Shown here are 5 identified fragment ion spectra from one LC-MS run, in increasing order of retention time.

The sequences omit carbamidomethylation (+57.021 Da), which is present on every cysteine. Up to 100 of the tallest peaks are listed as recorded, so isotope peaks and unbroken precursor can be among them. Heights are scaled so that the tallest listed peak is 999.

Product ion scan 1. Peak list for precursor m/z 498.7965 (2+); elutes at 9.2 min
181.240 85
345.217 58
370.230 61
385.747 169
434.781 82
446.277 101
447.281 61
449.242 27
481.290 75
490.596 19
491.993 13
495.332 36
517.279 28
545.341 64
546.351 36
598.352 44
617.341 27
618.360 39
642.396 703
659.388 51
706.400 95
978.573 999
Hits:
* EPKPVTAVR: 99%
Annotated peaks: 446.277: y4, 545.341: y5, 642.396: y6, 385.747: y7++, 447.281: y4 iso1

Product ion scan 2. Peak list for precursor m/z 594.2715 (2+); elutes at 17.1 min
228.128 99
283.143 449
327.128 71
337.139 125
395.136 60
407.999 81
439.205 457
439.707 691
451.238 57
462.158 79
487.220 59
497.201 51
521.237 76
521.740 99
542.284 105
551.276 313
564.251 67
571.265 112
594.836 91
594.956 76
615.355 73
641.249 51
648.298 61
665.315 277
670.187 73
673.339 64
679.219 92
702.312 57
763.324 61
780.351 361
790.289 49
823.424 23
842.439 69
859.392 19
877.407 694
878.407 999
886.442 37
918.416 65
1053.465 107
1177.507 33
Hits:
* FYPDNTSTSR: 90%
Annotated peaks: 551.276: y5, 665.315: y6, 780.351: y7, 877.407: y8, 439.205: y8++, 648.298: y6-NH3, 763.324: y7-NH3, 859.392: y8-H2O, 283.143: a2, 327.128: internal PDN

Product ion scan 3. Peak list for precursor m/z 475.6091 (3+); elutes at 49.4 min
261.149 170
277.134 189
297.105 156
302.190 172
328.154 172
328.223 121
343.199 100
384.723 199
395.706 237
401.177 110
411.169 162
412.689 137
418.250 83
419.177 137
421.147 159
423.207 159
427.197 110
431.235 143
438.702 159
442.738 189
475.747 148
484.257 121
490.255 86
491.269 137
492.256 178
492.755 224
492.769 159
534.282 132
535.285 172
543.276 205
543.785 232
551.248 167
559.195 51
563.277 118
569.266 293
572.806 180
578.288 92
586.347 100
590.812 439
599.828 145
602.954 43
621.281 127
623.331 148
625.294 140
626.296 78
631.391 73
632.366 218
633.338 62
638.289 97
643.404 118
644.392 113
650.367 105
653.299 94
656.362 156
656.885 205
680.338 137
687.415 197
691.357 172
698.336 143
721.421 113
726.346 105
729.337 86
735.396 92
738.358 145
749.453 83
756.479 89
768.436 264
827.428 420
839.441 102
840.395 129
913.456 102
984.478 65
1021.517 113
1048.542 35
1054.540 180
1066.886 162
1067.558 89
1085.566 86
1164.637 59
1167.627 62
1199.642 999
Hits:
* LILTTDHGTINVK: 90%
Annotated peaks: 768.436: y7, 384.723: y7++, 492.755: y9++, 1085.566: y10, 543.276: y10++, 599.828: y11++, 656.362: y12++, 343.199: y3-NH3, 1067.558: y10-H2O, 534.282: y10-H2O++, 590.812: y11-H2O++

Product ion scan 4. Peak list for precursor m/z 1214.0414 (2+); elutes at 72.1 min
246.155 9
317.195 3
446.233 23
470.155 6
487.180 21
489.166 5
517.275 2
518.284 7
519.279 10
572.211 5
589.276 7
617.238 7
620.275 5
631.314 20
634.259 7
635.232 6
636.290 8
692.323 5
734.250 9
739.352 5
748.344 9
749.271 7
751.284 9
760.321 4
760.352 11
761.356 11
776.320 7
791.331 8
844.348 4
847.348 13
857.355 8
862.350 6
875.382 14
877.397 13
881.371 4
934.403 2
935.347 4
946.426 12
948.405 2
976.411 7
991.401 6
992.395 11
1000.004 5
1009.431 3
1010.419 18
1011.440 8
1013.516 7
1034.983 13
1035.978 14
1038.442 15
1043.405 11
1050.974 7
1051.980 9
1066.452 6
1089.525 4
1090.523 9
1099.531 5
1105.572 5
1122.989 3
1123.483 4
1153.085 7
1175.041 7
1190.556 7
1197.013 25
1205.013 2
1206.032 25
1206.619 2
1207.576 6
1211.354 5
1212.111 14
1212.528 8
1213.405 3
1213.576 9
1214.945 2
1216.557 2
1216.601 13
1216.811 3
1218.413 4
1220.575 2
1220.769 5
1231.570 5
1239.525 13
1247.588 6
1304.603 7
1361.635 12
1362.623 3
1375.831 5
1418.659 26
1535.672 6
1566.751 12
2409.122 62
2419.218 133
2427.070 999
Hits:
* NEDQFDLFGGGGTTLDENAEAAR: 90%
Annotated peaks: 246.155: y2, 317.195: y3, 446.233: y4, 517.275: y5, 631.314: y6, 760.352: y7, 875.382: y8, 1089.525: y10, 1190.556: y11, 1247.588: y12, 1304.603: y13, 1361.635: y14, 1418.659: y15, 1034.983: y20++, 487.180: b4, 749.271: b6, 862.350: b7, 1009.431: b8, 1066.452: b9, 470.155: b4-NH3, 844.348: b7-H2O, 991.401: b8-H2O, 992.395: b8-NH3, 1535.672: b15-NH3, 1205.013: parent-H2O++, 2427.070: parent

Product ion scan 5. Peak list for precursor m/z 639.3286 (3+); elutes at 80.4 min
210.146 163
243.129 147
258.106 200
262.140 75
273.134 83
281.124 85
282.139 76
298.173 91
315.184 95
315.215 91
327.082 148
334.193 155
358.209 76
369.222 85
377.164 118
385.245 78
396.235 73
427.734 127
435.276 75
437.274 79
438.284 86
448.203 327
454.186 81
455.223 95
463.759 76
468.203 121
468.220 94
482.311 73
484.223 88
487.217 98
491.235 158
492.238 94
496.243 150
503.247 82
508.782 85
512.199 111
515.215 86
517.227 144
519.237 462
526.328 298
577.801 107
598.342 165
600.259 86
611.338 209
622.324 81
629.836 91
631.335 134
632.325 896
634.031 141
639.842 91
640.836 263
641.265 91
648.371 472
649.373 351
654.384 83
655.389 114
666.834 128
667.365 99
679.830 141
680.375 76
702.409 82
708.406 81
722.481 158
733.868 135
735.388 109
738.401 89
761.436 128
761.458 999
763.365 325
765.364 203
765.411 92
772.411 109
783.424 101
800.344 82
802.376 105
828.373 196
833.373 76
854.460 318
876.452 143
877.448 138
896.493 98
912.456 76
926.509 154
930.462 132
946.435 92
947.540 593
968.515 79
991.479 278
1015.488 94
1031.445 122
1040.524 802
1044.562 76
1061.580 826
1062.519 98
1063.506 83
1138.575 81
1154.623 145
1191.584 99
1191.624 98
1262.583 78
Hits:
* VIAELQEAADLMLAADDK: 99%
Annotated peaks: 262.140: y2, 377.164: y3, 448.203: y4, 519.237: y5, 632.325: y6, 763.365: y7, 876.452: y8, 991.479: y9, 496.243: y9++, 1062.519: y10, 1262.583: y12, 526.328: b5, 654.384: b6, 783.424: b7, 854.460: b8, 1040.524: b10, 765.411: b7-H2O, 258.106: internal AAD, 877.448: y8 iso1

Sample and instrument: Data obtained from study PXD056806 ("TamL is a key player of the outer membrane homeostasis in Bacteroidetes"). The biological source of the sample is Flavobacterium johnsoniae. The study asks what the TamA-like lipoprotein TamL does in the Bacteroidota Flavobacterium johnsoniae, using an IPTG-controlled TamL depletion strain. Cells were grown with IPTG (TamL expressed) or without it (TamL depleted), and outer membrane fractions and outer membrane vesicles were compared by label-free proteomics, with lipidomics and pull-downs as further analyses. The sample: medium: CYE medium. The peptides result from digestion with trypsin. MS used: timsTOF Pro.